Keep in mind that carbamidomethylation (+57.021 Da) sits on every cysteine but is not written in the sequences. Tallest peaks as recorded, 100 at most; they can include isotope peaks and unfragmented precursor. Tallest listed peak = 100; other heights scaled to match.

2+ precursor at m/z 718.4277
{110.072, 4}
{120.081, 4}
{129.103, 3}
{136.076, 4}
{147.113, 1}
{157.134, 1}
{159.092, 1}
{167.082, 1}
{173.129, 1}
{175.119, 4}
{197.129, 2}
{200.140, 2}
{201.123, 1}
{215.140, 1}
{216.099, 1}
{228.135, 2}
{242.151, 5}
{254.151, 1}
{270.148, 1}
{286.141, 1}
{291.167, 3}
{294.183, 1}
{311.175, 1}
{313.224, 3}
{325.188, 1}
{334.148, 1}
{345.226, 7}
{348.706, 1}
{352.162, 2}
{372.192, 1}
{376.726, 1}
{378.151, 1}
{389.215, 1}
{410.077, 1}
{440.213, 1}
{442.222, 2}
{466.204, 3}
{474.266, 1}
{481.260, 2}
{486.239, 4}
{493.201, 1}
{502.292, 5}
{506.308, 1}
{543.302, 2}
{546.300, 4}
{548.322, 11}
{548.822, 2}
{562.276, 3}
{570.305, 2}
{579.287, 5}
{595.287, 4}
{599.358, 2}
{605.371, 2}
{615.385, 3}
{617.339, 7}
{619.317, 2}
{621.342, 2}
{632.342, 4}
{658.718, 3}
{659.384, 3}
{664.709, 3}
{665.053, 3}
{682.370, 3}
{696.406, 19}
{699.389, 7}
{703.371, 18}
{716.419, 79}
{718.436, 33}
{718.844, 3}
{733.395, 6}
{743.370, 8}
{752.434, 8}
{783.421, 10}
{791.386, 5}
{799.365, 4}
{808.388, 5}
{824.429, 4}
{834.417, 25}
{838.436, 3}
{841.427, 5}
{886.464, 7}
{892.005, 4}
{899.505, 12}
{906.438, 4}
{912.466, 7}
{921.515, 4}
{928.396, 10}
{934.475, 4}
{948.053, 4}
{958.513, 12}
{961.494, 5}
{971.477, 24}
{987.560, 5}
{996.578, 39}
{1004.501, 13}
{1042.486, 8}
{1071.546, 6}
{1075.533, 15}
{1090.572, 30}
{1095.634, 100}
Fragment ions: 175.119 = y1 +R, 389.215 = y3 +VD, 615.385 = y5 +IL, 376.726 = y6²⁺ +H, 899.505 = y7 +F, 1095.634 = y9 +PV, 548.322 = y9²⁺, 242.151 = b3 +IAG, 372.192 = y3-NH3, 157.134 = a2, 228.135 = internal-AGV, 254.151 = internal-GVP, 325.188 = internal-AGVP, 481.260 = internal-PVFH, 110.072 = Imm-H, 120.081 = Imm-F, 548.822 = y9²⁺ M+1
Best match: IAGVPVFHILVDR (confidence 0.99)
PTMs: none
Bond coverage: 7 of 12
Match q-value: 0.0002
Taxon: Toxoplasma gondii
Measured neutral mass: 1434.841 Da
Stretches of unproven order: I1-G3, P5-V6, V11-D12

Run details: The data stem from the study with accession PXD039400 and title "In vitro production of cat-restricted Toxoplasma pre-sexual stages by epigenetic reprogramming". Species in the dataset: Homo sapiens and Toxoplasma gondii RH. Sample conditions: strain: RH AP2XII-1 mAID / AP2XI-2 mAID; material: infected human foreskin fibroblast cells; genotype: AP2XII-1 and AP2XI-2 conditional double knockdown (auxin-inducible degron); treatment: indole-3-acetic acid (AP2 depletion); time: 48 h; medium: DMEM with 10% fetal bovine serum. Proteins were proteolysed with trypsin. The peptides were measured on Q Exactive HF.